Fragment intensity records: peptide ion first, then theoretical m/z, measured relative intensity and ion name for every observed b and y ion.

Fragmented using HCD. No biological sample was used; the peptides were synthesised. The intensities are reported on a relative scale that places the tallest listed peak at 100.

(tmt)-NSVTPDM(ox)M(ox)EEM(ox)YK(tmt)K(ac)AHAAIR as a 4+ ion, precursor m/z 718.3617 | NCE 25
175.119 7 y1
284.172 6 y5^2
288.203 2 y2
319.690 2 y6^2
359.240 4 y3
430.277 7 y4
431.245 6 b2
443.605 2 y9^3
492.617 3 y10^3
530.314 26 b3
535.631 6 y11^3
567.336 13 y5
578.645 2 y12^3
583.372 5 y8^2
627.657 7 y13^3
631.361 100 b4
638.373 9 y6
664.904 9 y9^2
676.669 25 y14^3
738.421 13 y10^2
745.025 2 b14^3
747.362 80 y16^3
781.044 9 y17^3
802.943 17 y11^2
808.479 4 y7
814.390 6 b16^3
838.069 3 b17^3
843.441 19 b6
867.464 17 y12^2
899.443 5 b19^3
940.982 11 y13^2
990.476 4 b7
1014.499 3 y14^2
1072.013 3 y15^2
1120.539 10 y16^2

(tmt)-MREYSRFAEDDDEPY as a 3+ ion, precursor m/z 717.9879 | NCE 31
182.081 5 y1
259.160 1 b2^2
279.134 100 y2
361.211 1 b1
517.312 1 b2
526.779 4 b6^2
635.832 1 b8^2
646.354 1 b3
700.353 6 b9^2
757.867 22 b10^2
815.380 18 b11^2
872.894 81 b12^2
937.415 54 b13^2

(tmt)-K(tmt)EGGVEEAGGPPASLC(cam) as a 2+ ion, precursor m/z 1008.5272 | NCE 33
179.048 20 y1
292.133 8 y2
379.165 3 y3
547.254 9 y5
587.428 9 b1
629.856 13 b8^2
644.307 59 y6
658.367 19 b9^2
686.877 100 b10^2
701.329 6 y7
716.471 7 b2
735.404 41 b11^2
758.350 3 y8
773.492 2 b3
783.930 7 b12^2
819.449 27 b13^2
829.387 1 y9
830.514 3 b4
862.965 19 b14^2
919.507 5 b15^2
929.582 5 b5
1058.625 7 b6
1187.667 10 b7
1258.704 9 b8
1315.726 10 b9
1372.747 23 b10

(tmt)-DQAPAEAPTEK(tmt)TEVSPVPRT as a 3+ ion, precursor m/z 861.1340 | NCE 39
276.167 1 y2
345.197 100 b1
373.219 27 y3
473.256 85 b2
544.293 75 b3
569.341 11 y5
641.346 4 b4
656.373 11 y6
671.898 8 y10^2
712.383 11 b5
736.420 3 y11^2
755.441 10 y7
798.935 4 b11^2
835.470 15 y13^2
841.425 24 b6
849.459 3 b12^2
870.988 10 y14^2
884.484 7 y8
912.462 14 b7
913.980 8 b13^2
935.510 1 y15^2
963.515 4 b14^2
971.028 1 y16^2
985.531 6 y9
1007.031 4 b15^2
1019.555 8 y17^2
1055.557 3 b16^2

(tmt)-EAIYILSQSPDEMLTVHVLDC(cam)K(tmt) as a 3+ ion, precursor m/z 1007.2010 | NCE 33
359.213 16 b1
376.276 59 y1
430.250 21 b2
500.776 52 y6^2
536.306 83 y2
543.334 42 b3
550.310 8 y7^2
600.834 12 y8^2
651.333 44 y3
657.376 12 y9^2
706.397 52 b4
722.896 8 y10^2
764.417 100 y4
787.418 19 y11^2
819.481 88 b5
863.486 59 y5
893.457 25 y13^2
932.565 67 b6
936.974 18 y14^2
1000.545 90 y6
1019.597 24 b7
1079.059 19 b17^2
1099.613 22 y7
1147.656 19 b8
1200.661 31 y8
1234.688 45 b9
1242.648 10 b20^2
1313.745 12 y9

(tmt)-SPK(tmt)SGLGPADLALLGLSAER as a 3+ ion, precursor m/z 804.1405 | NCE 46
175.119 50 y1
304.162 6 y2
317.202 35 b1
375.199 7 y3
386.260 16 b3^2
429.776 7 b4^2
458.287 22 b5^2
462.231 10 y4
514.829 18 b6^2
543.340 33 b7^2
575.315 6 y5
591.866 5 b8^2
627.385 10 b9^2
632.336 23 y6
684.898 100 b10^2
741.440 18 b11^2
745.420 17 y7
771.513 4 b3
776.959 16 b12^2
833.501 2 b13^2
858.504 13 y8
915.566 5 b5
929.541 13 y9
1028.651 3 b6
1042.625 26 y10
1085.672 3 b7
1157.652 4 y11
1228.690 3 y12
1325.742 4 y13
1368.789 2 b10
1382.764 5 y14
1552.910 2 b12
1639.901 2 y17

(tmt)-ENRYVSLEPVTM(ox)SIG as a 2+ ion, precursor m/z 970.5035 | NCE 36
189.123 6 y2
359.213 6 b1
423.191 3 y4
473.256 3 b2
524.238 4 y5
546.306 14 b7^2
610.827 100 b8^2
629.357 6 b3
659.354 84 b9^2
708.888 52 b10^2
720.360 4 y7
759.412 55 b11^2
792.420 15 b4
832.929 10 b12^2
876.445 10 b13^2
891.489 7 b5
962.486 3 y9
978.521 7 b6
1091.605 11 b7
1220.647 66 b8
1317.700 3 b9
1416.768 14 b10
1517.816 5 b11

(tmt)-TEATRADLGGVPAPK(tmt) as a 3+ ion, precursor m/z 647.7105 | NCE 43
237.168 12 y2^2
321.213 1 y4^2
331.218 6 b1
376.276 22 y1
394.727 7 b5^2
430.245 2 b6^2
460.260 10 b2
473.328 100 y2
487.759 30 b7^2
531.298 11 b3
544.366 10 y3
572.812 3 b9^2
601.322 16 b10^2
632.345 5 b4
641.418 23 y4
650.857 6 b11^2
699.383 4 b12^2
734.901 2 b13^2
788.446 1 b5
854.530 1 y7
967.614 1 y8
974.510 4 b7
1201.637 5 b10
1300.706 1 b11

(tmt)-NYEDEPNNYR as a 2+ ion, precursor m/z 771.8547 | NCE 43
175.119 81 y1
338.182 27 y2
344.213 90 b1
452.225 13 y3
507.276 28 b2
566.268 4 y4
600.252 4 y9^2
636.319 28 b3
663.321 100 y5
751.346 92 b4
792.363 54 y6
880.389 42 b5
907.390 9 y7
1036.433 3 y8
1091.484 4 b7
1199.496 5 y9
1205.527 2 b8